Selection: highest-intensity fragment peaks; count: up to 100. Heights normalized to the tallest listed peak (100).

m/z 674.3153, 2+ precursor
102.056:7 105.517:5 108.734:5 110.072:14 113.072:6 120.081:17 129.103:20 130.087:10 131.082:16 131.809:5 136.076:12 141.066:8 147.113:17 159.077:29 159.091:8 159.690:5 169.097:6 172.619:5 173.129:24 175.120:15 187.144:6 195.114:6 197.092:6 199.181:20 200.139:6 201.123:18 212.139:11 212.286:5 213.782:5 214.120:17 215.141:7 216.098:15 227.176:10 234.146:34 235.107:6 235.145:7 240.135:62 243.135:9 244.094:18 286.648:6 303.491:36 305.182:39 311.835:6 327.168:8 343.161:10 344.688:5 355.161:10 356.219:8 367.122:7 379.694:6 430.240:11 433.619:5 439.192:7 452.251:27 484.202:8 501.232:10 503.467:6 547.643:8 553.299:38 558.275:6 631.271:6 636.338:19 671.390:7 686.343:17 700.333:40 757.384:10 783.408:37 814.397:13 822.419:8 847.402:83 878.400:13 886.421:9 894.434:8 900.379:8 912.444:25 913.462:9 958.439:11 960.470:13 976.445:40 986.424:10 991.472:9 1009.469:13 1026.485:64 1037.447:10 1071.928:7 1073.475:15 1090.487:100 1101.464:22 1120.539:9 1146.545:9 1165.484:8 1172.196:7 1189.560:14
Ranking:
#1 GTVNEFM(+15.99)TFASK (0.99)
Monoisotopic mass: 1346.6177 Da; Backbone bonds with an ion: 10 of 11; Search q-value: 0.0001; Residues the ladder does not order: G1-T2
Peak assignments: immonium E 102.056 | immonium F 120.081 | y1-H2O 129.103 | y1-NH3 130.087 | a2 131.082 | b2-H2O 141.066 | y1 147.113 | b2 159.077 | internal TV-CO 173.129 | internal TV 201.123 | internal VN 214.120 | internal NE-CO 216.098 | y2 234.146 | b3-H2O 240.135 | internal NE 244.094 | y3 305.182 | internal VNE 343.161 | b4-NH3 355.161 | y4 452.251 | b5-NH3 484.202 | b5 501.232 | y5 553.299 | b6-NH3 631.271 | y6-CH4SO 636.338 | y6 700.333 | y7-CH4SO 783.408 | y7 847.402 | y8-CH4SO 912.444 | y8-H2O 958.439 | y8 976.445 | y9-CH4SO 1026.485 | y9 1090.487 | y10 1189.560

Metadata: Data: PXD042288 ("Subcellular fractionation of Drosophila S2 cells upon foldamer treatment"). Sample origin: Drosophila melanogaster. Sample details: material: cultured cells; medium: Schneider's Drosophila medium; time: 48 h. Enzyme: trypsin. The measurements used Q Exactive HF as the mass spectrometer and HCD for fragmentation.